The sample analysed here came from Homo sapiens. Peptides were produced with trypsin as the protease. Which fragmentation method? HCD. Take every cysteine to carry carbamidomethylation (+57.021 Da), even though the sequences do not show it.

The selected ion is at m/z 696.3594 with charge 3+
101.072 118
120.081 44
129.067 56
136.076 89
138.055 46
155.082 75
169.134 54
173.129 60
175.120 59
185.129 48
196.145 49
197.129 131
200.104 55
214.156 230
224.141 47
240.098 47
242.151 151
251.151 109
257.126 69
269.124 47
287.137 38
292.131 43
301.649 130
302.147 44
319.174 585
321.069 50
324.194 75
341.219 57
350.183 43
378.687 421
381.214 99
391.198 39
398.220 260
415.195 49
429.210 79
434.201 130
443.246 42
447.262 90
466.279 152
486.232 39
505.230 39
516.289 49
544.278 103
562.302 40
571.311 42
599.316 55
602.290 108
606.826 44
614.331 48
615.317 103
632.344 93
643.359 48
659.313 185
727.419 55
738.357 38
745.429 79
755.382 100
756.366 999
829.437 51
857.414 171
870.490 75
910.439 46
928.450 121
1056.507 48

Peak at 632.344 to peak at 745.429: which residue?
The spacing of 113.085 matches leucine or isoleucine (L/I), whose residue mass is 113.084.

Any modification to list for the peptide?
Yes, deamidation on N18.

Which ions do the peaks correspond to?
{"a1": 101.072, "Y immonium": 136.076, "PG internal": 155.082, "y1": 175.120, "AI internal": 185.129, "QA internal": 200.104, "a2": 214.156, "b2-H2O": 224.141, "b2": 242.151, "QQ internal": 257.126, "GTQ-H2O internal": 269.124, "GTQ internal": 287.137, "GYA internal": 292.131, "y6++": 301.649, "y3-NH3": 302.147, "y3": 319.174, "b3-NH3": 324.194, "b3": 341.219, "y8++": 378.687, "b4-NH3": 381.214, "VGYA internal": 391.198, "GTQQ internal": 415.195, "y9++": 429.210, "y4": 434.201, "b5-NH3": 544.278, "y6": 602.290, "b6-H2O": 614.331, "b6-NH3": 615.317, "b6": 632.344, "y7": 659.313, "b7-H2O": 727.419, "y8-H2O": 738.357, "b7": 745.429, "y8": 756.366, "y9": 857.414, "y10-H2O": 910.439, "y10": 928.450, "y11": 1056.507}

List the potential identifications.
QIVGYAIGTQQATPGPAN(deam)SGR (secure)

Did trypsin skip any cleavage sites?
Zero.

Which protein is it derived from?
Cell adhesion molecule CEACAM1 (CEACAM1, P13688), residues 78 to 98.